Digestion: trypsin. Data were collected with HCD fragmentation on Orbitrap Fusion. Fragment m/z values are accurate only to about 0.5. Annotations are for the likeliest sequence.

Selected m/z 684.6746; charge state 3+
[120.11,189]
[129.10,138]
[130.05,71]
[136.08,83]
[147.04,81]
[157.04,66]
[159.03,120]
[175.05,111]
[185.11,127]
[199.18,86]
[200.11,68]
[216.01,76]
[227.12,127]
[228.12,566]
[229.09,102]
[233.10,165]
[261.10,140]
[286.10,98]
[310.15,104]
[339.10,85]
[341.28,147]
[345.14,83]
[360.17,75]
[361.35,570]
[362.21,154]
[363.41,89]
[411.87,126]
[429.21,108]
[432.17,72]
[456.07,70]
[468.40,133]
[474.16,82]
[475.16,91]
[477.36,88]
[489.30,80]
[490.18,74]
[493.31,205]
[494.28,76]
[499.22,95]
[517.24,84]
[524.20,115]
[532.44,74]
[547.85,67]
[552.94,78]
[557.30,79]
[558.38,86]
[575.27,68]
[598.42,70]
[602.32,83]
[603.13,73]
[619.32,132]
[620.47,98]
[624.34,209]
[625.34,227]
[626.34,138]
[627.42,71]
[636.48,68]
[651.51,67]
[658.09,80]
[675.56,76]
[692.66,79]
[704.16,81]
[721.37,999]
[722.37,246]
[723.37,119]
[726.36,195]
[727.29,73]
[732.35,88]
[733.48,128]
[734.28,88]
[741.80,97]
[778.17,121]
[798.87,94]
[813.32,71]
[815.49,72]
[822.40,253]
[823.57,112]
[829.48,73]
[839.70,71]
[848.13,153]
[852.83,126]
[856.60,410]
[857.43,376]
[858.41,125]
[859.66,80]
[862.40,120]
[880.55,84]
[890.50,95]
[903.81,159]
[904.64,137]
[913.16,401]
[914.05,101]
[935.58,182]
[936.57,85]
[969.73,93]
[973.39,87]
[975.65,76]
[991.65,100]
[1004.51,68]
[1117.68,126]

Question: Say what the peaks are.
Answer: y1 +K 147.04; y3 +NT 362.21; y4 +M 493.31; y5 +M 624.34; y6 +P 721.37; y6++ 361.35; y7 +T 822.40; y7++ 411.87; y8 +L 935.58; y8++ 468.40; y10++ +PY 598.42; y12++ +RM 741.80; y14++ +ND 856.60; y15++ +L 913.16; y16++ +I 969.73; b2 +(carb)-AI 228.12; b3 +L 341.28; b6 +NDR 726.36; b7++ +M 429.21; y1-H2O 129.10; a7 829.48; Y immonium 136.08; y4 isotope 494.28; y6 isotope 722.37; b6 isotope 727.29; y7 isotope 823.57; y8 isotope 936.57

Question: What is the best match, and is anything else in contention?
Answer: (carb)-AILNDRMPYLTPMMNTK
Reliability: 0.85

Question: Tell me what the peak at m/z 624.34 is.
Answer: Assignment for m/z 624.34: y5, i.e. the last 5 residues (MMNTK), charge 1+.

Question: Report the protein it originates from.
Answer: Glutathione-independent formaldehyde dehydrogenase (HLV41_18970, A0A7Y7USL1, Sphingomonas sanguinis), residues 356 to 372 (shared; other genes: 1).

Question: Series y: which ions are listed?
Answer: y1, y3, y4, y5, y6, y7, y8, y10, y12, y14, y15 and y16.

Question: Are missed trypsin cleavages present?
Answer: 1 missed: after R6.